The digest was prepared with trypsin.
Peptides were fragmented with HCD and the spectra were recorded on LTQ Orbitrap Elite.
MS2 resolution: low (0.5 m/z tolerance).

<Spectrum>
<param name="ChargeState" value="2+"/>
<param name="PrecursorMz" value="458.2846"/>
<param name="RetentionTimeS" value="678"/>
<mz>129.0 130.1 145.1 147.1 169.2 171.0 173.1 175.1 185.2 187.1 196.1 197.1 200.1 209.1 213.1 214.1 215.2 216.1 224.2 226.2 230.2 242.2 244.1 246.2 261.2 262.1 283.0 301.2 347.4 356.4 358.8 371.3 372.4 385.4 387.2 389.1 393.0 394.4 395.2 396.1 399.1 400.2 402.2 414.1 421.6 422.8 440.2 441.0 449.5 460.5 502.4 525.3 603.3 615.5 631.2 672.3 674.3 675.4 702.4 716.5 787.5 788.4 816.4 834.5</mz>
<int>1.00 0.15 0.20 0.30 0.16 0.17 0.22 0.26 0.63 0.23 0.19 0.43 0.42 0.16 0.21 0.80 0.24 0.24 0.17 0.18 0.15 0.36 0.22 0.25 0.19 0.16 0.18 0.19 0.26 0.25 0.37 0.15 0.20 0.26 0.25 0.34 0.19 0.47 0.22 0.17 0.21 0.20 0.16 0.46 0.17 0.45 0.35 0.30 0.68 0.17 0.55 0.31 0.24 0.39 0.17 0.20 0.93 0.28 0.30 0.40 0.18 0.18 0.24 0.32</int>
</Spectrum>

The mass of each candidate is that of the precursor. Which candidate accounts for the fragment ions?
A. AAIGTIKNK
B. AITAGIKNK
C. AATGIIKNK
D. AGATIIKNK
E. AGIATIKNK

(D)
Matched b and y ion counts: 9 for A, 8 for B, 12 for C, 15 for D and 13 for E.

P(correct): 99%
Annotated peaks: b2 (129.0) | y1 (147.1) | b3 (200.1) | y2-NH3 (244.1) | y2 (261.2) | b4 (301.2) | y6++ (358.8) | y3-H2O (371.3) | b8++ or y7-H2O++ (385.4) | y7++ (394.4) | y8++ (422.8) | precursor-H2O++ (449.5) | y4 (502.4) | y5 (615.5) | y6 (716.5) | y7 (787.5)